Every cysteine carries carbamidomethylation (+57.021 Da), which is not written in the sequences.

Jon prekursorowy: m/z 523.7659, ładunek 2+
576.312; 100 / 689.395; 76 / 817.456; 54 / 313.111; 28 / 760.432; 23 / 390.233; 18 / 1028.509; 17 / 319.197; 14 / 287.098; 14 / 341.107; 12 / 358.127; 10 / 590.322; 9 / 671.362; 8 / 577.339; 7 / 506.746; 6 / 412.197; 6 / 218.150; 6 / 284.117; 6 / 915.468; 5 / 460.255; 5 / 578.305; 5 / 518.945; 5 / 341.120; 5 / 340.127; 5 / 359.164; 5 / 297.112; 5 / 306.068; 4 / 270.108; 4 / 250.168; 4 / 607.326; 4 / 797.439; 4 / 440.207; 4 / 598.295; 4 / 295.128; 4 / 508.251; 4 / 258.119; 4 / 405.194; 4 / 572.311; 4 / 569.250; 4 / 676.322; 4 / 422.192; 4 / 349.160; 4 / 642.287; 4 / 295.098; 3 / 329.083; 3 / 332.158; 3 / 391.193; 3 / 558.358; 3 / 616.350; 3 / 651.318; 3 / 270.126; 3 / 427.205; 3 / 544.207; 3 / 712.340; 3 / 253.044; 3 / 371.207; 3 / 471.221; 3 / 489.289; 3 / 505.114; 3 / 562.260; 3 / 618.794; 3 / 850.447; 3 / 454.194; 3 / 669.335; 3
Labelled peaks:
mz,ion
218.150,y2
287.098,b3
319.197,y3
340.127,b4-H2O
341.107,b4-NH3
371.207,int AIW
390.233,y4
454.194,b5-NH3
471.221,b5
576.312,y5
689.395,y6
760.432,y7
817.456,y8
Likeliest peptide: DNGAIWATAK [0.99]
Modifications: none
Theoretical neutral mass: 1045.5193 Da
Precursor mass error: -1.9 ppm
Neutral mass: 1045.517 Da

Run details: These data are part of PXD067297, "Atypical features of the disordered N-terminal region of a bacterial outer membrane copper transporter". The sample originates from Caulobacter vibrioides NA1000. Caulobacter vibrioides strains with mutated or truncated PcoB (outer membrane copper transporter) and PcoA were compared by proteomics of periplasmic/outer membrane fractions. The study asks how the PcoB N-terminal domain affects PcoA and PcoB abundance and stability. The digest was prepared with trypsin. Spectra from timsTOF Pro.